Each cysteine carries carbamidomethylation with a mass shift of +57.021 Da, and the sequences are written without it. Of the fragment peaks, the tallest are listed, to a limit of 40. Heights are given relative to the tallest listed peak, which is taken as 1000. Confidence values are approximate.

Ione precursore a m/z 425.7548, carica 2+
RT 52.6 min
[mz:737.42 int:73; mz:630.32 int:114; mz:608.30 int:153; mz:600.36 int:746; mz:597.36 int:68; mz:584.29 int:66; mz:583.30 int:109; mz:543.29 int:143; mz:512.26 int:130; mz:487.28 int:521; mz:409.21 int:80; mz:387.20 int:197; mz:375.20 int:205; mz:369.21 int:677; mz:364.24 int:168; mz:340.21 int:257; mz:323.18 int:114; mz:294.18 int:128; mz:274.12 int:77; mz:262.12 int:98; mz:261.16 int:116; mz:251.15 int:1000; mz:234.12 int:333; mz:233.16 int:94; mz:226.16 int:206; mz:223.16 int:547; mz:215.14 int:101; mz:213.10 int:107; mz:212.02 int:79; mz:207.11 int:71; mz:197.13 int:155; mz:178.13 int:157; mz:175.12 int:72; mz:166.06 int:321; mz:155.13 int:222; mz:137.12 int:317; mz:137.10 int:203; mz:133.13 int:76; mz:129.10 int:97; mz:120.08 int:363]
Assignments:
155.13 y(1) +K(+8.01)
226.16 y(2) +A
340.21 y(3) +N
487.28 y(4) +F
600.36 y(5) +I
737.42 y(6) +H
369.21 y(6)++
251.15 b(2) +LH
364.24 b(3) +I
137.12 y(1)-H2O
323.18 y(3)-NH3
223.16 a(2)
233.16 int. IF-CO
234.12 int. FN-CO
261.16 int. IF
262.12 int. FN
375.20 int. IFN
512.26 int. HIFN
120.08 immonium F
Best match: LHIFNAK(+8.01)
Estimated probability: 99%
Also possible: nothing close
Calculated mass: 849.4952 Da
Mass error: -0.2 ppm
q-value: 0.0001
Protein's organism: Homo sapiens
Residues the ladder does not order: none

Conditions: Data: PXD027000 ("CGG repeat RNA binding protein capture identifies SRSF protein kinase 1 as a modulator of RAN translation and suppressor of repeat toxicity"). Material from Homo sapiens was analysed. Proteins were subjected to digestion with trypsin. Instrument = Orbitrap Fusion; fragmentation = HCD.